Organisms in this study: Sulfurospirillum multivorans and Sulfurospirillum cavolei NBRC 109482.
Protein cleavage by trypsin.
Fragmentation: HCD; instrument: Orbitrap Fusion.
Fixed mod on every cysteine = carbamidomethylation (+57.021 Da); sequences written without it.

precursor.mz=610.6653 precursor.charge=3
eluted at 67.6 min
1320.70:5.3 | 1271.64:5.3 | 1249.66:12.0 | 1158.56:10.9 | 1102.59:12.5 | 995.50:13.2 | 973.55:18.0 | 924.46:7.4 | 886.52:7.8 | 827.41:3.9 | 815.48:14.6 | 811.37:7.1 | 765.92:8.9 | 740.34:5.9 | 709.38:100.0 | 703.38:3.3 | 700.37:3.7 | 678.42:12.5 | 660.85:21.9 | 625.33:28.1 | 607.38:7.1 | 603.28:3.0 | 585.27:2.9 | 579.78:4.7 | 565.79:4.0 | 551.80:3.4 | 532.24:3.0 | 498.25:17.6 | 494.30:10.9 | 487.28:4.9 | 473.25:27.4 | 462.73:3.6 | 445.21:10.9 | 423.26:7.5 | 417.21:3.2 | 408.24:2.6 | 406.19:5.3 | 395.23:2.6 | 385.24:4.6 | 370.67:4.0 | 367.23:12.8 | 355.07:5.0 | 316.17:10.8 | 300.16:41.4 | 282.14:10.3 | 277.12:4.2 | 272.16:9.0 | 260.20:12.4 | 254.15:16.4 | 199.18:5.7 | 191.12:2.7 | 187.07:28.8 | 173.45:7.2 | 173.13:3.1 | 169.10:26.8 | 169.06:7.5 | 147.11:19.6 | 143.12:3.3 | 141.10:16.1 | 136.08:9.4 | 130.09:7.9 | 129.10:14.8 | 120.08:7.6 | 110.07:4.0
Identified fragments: y1 (147.11) | y2 (260.20) | y3 (423.26) | y4 (494.30) | y5 (607.38) | y6 (678.42) | y7 (815.48) | y7 2+ (408.24) | y8 (886.52) | y9 (973.55) | y9 2+ (487.28) | y10 (1102.59) | y10 2+ (551.80) | y11 (1249.66) | y11 2+ (625.33) | y12 (1320.70) | y12 2+ (660.85) | y13 2+ (709.38) | y14 2+ (765.92) | b2 (187.07) | b3 (300.16) | y1-H2O (129.10) | y1-NH3 (130.09) | y13-H2O 2+ (700.37) | b2-H2O (169.06) | b3-H2O (282.14) | b4-H2O (395.23) | a3 (272.16) | internal-PA-CO (141.10) | internal-PA (169.10) | internal-FE (277.12) | internal-PAF (316.17) | internal-PAFE (445.21) | internal-PAFES (532.24) | internal-PAFESA (603.28) | immonium H (110.07) | immonium F (120.08) | immonium Y (136.08)
ID: EGIIPAFESAHAIAYLK, 0.99
Mods: none; Chemical formula: C86H132N20O24; Monoisotopic mass: 1828.9723 Da; Precursor error: +0.9 ppm; Bonds covered: 15 of 16; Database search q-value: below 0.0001; Residues whose order the peaks leave open: E1-G2